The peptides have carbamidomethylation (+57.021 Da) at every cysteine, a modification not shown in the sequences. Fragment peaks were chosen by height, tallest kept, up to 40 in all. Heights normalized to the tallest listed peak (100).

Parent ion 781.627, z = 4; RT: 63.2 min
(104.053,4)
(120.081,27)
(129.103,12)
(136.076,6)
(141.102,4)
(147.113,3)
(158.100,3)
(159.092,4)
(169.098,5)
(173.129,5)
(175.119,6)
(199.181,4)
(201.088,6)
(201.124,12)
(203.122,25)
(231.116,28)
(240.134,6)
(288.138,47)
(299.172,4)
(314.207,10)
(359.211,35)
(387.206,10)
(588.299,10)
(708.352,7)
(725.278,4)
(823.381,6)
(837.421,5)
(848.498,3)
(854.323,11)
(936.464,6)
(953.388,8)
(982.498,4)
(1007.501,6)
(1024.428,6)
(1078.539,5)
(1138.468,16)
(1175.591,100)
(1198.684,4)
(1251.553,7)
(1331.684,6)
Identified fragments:
* 104.053 = M immonium
* 120.081 = F immonium
* 136.076 = Y immonium
* 159.092 = W immonium
* 175.119 = y1
* 837.421 = y13 2+
* 982.498 = y7
Best match: QDGNEAVGGFFSQIGQLYMVHHLWAYR - 60%
Neutral mass: 3122.479 Da
Another precursor seems to contribute: MVGVPAALDMMLTGR (2+), giving b2 231.116, b3 288.138, b4 387.206, y6 708.352, y7 823.381, y8 936.464, y9 1007.501, y10 1078.539, y11 1175.591, y13 1331.684

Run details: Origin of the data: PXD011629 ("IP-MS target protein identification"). Antibody cross-linked to CNBr-activated Sepharose 4B, pull-down from membrane or nuclear extracts; target band excised from Coomassie-stained SDS-PAGE, in-gel digested; LC-MS/MS on Q Exactive or LTQ Orbitrap Velos. The sample: material: SDS-PAGE gel band of immunoprecipitate; treatment: immunoprecipitation with monoclonal antibody; extract: antibody pull-down, in-gel digest. Protein cleavage by trypsin. Peptide fragmentation: HCD.